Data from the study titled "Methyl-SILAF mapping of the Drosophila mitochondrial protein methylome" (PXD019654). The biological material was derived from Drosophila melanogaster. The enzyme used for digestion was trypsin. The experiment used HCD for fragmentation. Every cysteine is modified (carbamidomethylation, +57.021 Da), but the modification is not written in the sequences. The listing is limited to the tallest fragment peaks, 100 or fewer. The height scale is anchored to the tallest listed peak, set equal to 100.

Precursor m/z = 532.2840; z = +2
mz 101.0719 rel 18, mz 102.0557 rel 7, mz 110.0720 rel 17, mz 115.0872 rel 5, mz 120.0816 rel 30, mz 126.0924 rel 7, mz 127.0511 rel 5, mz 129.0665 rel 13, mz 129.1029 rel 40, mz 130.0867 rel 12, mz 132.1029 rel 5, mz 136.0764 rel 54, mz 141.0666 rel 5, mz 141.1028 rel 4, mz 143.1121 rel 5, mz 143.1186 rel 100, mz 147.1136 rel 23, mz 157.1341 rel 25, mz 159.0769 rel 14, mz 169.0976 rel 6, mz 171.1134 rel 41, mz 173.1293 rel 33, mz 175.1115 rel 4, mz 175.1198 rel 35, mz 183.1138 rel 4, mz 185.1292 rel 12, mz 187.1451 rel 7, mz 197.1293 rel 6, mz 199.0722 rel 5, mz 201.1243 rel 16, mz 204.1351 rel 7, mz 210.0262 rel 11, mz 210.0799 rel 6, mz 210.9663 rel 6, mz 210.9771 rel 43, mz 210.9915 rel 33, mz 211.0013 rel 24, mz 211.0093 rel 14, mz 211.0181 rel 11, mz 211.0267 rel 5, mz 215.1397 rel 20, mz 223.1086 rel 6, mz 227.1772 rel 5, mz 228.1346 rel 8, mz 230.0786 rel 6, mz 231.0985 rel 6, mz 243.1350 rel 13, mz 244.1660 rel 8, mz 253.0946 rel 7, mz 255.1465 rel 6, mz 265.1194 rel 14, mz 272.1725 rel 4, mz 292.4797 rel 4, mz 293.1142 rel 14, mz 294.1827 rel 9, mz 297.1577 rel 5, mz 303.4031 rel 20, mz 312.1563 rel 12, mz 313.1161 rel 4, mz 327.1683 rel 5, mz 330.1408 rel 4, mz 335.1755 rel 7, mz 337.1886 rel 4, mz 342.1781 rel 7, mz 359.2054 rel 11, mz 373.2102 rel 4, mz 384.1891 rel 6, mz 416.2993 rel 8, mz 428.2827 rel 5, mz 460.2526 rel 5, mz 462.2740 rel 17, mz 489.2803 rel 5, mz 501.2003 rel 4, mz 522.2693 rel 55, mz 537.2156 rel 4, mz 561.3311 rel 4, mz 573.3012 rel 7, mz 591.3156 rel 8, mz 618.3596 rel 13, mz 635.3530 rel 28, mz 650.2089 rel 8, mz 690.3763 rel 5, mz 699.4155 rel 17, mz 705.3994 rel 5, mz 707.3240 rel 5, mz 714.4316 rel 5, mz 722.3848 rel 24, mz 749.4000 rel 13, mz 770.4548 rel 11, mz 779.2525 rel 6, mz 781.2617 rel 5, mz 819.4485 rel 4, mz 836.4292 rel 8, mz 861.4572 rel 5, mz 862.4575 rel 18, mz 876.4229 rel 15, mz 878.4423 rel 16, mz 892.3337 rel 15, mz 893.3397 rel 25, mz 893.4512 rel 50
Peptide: GLGNSIYSPR [very high, 99%]
PTMs: none; Calculated monoisotopic mass: 1062.5458 Da; Precursor mass error: +7.2 ppm; Protein: AT02348p (UQCR-C2, Q9VV75); Protein positions: 176-185; Cleavage: one end was not made by the enzyme; Stretches of unproven order: G1-L2
Matched peaks: y1 175.1198 | y2 272.1725 | y3 359.2054 | y4 522.2693 | y5 635.3530 | y6 722.3848 | y7 836.4292 | y8 893.4512 | b2 171.1134 | b3 228.1346 | b4 342.1781 | y2-NH3 255.1465 | y8-NH3 876.4229 | a2 143.1186 | Imm-Y 136.0764